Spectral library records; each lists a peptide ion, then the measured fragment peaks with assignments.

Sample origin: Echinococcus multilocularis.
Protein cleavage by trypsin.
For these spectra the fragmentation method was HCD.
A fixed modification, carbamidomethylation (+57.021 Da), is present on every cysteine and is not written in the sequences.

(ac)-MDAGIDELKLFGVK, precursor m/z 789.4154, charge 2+
110.072 ... 20%
116.071 ... 8%
120.081 ... 56% F immonium
129.103 ... 51% y1-H2O
130.087 ... 35% y1-NH3
133.043 ... 9%
136.076 ... 36%
143.118 ... 20% GI-CO internal
146.064 ... 32% a1
147.113 ... 49% y1
157.097 ... 7% GV internal
157.133 ... 10%
159.076 ... 12% DA-CO internal
159.092 ... 14%
171.112 ... 10% GI internal
174.059 ... 73% b1
175.120 ... 20%
185.129 ... 10%
185.165 ... 6%
187.071 ... 16% DA internal
199.180 ... 9%
201.123 ... 21% ID-CO internal
229.119 ... 16% ID internal
242.113 ... 7%
242.150 ... 12% AGI internal
244.093 ... 37% DAG internal
245.076 ... 11% DE internal
286.140 ... 7% GID internal
289.085 ... 100% b2
302.632 ... 18%
302.675 ... 8%
303.202 ... 26% y3
332.127 ... 16% a3
357.178 ... 7% DAGI internal
358.164 ... 11%
360.122 ... 75% b3
389.253 ... 9% KLF internal
417.144 ... 88% b4
450.271 ... 30% y4
472.203 ... 7%
473.272 ... 8%
524.802 ... 12% y9^2+
530.230 ... 11% b5
545.346 ... 18%
563.357 ... 23% y5
581.340 ... 11% y10^2+
599.337 ... 11%
609.857 ... 12% y11^2+
645.376 ... 15% y12^2+
658.426 ... 7%
691.450 ... 25% y6
706.434 ... 12%
769.445 ... 8%
804.538 ... 20% y7
814.364 ... 7%
836.437 ... 7%
876.528 ... 8%
902.481 ... 7%
933.578 ... 19% y8
1048.602 ... 53% y9
1161.667 ... 8%
1218.706 ... 26% y11
1289.732 ... 8% y12
1404.755 ... 7%
Estimated confidence: very high

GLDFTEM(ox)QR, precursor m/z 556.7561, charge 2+
84.045 ... 7% E-H2O immonium
84.081 ... 13%
86.097 ... 100% L/I immonium
101.071 ... 7% Q immonium
102.055 ... 11% E immonium
104.053 ... 6% M immonium
110.072 ... 9%
116.071 ... 3%
119.050 ... 3%
120.081 ... 21% F immonium
129.066 ... 4%
129.102 ... 15%
130.087 ... 8%
136.064 ... 3%
136.076 ... 53%
136.087 ... 4%
143.118 ... 64% a2
147.113 ... 12%
171.113 ... 34% b2
173.128 ... 12%
175.119 ... 11% y1
183.113 ... 3%
199.107 ... 13%
201.124 ... 9% LD-CO internal
215.725 ... 14%
215.751 ... 8%
218.150 ... 4%
227.102 ... 8%
229.119 ... 3% LD internal
235.108 ... 12%
242.151 ... 5%
258.145 ... 4% a3
260.197 ... 6%
283.140 ... 4%
286.140 ... 16% b3
293.114 ... 3%
298.212 ... 5%
299.140 ... 14%
302.645 ... 11%
386.216 ... 4% y3-CH4SO
392.740 ... 4%
439.217 ... 3%
450.212 ... 5% y3
515.257 ... 6% y4-CH4SO
540.260 ... 4%
541.269 ... 4%
579.258 ... 10% y4
616.304 ... 15% y5-CH4SO
669.307 ... 3%
670.311 ... 4%
680.306 ... 16% y5
763.373 ... 13% y6-CH4SO
780.350 ... 5%
781.337 ... 3%
783.465 ... 5%
784.476 ... 16%
788.405 ... 6%
798.376 ... 4%
827.373 ... 6% y6
878.401 ... 13% y7-CH4SO
883.411 ... 4%
911.450 ... 5%
942.390 ... 4% y7
998.482 ... 9%
Estimated confidence: very high

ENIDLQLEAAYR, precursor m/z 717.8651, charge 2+
101.071 ... 17% Q immonium
102.056 ... 27% a1
104.053 ... 13%
110.072 ... 33%
120.081 ... 71%
129.102 ... 78%
130.065 ... 12%
130.087 ... 16%
133.044 ... 17%
136.076 ... 100% Y immonium
141.066 ... 33%
147.113 ... 28%
158.092 ... 11% y1-NH3
159.077 ... 16%
159.092 ... 33%
167.081 ... 15%
169.097 ... 11%
175.119 ... 62% y1
181.061 ... 11%
183.113 ... 12%
183.149 ... 10%
186.124 ... 24%
199.072 ... 16%
199.181 ... 15%
200.139 ... 19% NI-CO internal
201.124 ... 35% ID-CO internal
207.113 ... 12%
212.103 ... 22%
216.098 ... 14% a2
226.082 ... 59% b2-H2O
228.135 ... 14% NI internal
229.118 ... 31% ID internal
242.150 ... 15% LQ internal
244.093 ... 78% b2
283.140 ... 11%
294.146 ... 23%
302.649 ... 22%
304.162 ... 23%
307.143 ... 13%
311.171 ... 37%
321.156 ... 11% y2-NH3
338.182 ... 18% y2
339.165 ... 34% b3-H2O
350.135 ... 10%
357.177 ... 13% b3
408.190 ... 16%
409.224 ... 16% y3
454.194 ... 38% b4-H2O
472.203 ... 10% b4
480.258 ... 52% y4
609.300 ... 46% y5
722.384 ... 73% y6
810.326 ... 14%
832.428 ... 16% y7-H2O
833.420 ... 22% y7-NH3
850.441 ... 70% y7
900.380 ... 11%
909.396 ... 15%
963.523 ... 54% y8
1078.553 ... 79% y9
1113.485 ... 15%
1117.583 ... 11%
1191.636 ... 19% y10
1192.622 ... 11%
Estimated confidence: very high

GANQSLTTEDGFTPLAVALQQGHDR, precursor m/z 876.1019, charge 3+
183.149 ... 12% PL-CO internal
185.092 ... 9%
186.088 ... 6% AN internal
187.144 ... 7% LT-CO internal
198.088 ... 6%
199.181 ... 24%
201.124 ... 7% SL internal
211.144 ... 13% PL internal
215.139 ... 9% LT internal
218.150 ... 6%
223.108 ... 7%
226.082 ... 14% b3-NH3
227.176 ... 23%
243.109 ... 39% b3
246.182 ... 5%
260.136 ... 15%
282.181 ... 14% PLA internal
290.147 ... 7% y2
302.636 ... 14%
306.146 ... 5% GFT internal
371.168 ... 8% b4
403.154 ... 10%
408.188 ... 6%
421.173 ... 7% DGFT internal
424.145 ... 10%
425.213 ... 6%
427.208 ... 9% y3
441.174 ... 8% b5-NH3
458.199 ... 8% b5
484.226 ... 19% y4
509.236 ... 7%
526.263 ... 6%
532.205 ... 8%
536.246 ... 7%
537.237 ... 5%
553.271 ... 8% b6-H2O
612.284 ... 20% y5
615.244 ... 8%
619.277 ... 7%
633.252 ... 7%
652.858 ... 25% y12^2+
703.374 ... 8% y13^2+
705.393 ... 5%
715.469 ... 6%
723.314 ... 6% y6-NH3
734.302 ... 6%
740.343 ... 29% y6
755.383 ... 13%
834.424 ... 7%
853.427 ... 37% y7
907.426 ... 5%
924.464 ... 74% y8
927.451 ... 6% y17^2+
949.465 ... 13%
1023.535 ... 42% y9
1028.505 ... 7% y19^2+
1094.570 ... 33% y10
1207.641 ... 9%
1261.549 ... 5%
1292.600 ... 7%
1304.707 ... 100% y12
1405.753 ... 21% y13
1523.662 ... 5%
1524.669 ... 5%
Estimated confidence: very high